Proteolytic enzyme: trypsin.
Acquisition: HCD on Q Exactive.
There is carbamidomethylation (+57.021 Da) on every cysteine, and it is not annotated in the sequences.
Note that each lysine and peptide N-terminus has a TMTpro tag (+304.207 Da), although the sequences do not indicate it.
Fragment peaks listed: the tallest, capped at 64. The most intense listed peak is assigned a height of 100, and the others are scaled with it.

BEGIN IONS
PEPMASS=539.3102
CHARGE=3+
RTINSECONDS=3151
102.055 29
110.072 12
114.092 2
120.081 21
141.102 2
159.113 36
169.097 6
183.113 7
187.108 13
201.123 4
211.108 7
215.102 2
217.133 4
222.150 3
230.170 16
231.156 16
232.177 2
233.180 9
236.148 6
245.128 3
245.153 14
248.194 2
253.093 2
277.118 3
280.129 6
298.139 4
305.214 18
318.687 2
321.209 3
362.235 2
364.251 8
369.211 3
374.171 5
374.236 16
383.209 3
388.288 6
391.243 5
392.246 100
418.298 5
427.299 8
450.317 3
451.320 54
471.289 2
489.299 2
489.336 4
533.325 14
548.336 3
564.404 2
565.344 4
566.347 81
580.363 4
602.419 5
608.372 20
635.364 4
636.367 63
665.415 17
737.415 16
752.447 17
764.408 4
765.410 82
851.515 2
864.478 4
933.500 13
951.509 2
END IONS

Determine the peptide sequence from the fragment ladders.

A neutral mass of 1614.909 Da follows from the precursor at m/z 539.3102 with charge 3+.

The y ions, taken from the C-terminus, build up from water plus a proton (19.018):
y1 451.320: +432.302 = K(+304.21)
y2 566.347: +115.027 = D
y3 665.415: +99.068 = V
y4 752.447: +87.032 = S
y5 851.515: +99.068 = V
Gap between the last y ion and the whole peptide (MH+): 764.40 = a gap, left open

b ladder, starting at 1.007 for a proton, read from the N-terminus:
b1 392.246: +391.239 = S with the terminal +304.21
b2 489.299: +97.053 = P
b3 636.367: +147.068 = F
b4 765.410: +129.043 = E
b5 864.478: +99.068 = V
b6 951.509: +87.031 = S
How far from the last b ion to MH+ minus water? 646.40 = a gap, left open

The peptide SPFEVSVDK is the match, with a theoretical mass of 1614.911 Da.

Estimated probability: 99%
Interpreted peaks: 451.320: y_1 | 566.347: y_2 | 665.415: y_3 | 752.447: y_4 | 851.515: y_5 | 392.246: b_1 | 489.299: b_2 | 636.367: b_3 | 765.410: b_4 | 864.478: b_5 | 951.509: b_6 | 548.336: y_2-H2O | 471.289: b_2-H2O | 933.500: b_6-H2O | 364.251: a_1 | 608.372: a_3 | 737.415: a_4 | 159.113: int VS-CO | 169.097: int VS-H2O | 187.108: int VS | 215.102: int VD | 217.133: int PF-CO | 245.128: int PF | 277.118: int FE | 374.171: int PFE | 102.055: immonium E | 120.081: immonium F | 305.214: tag ion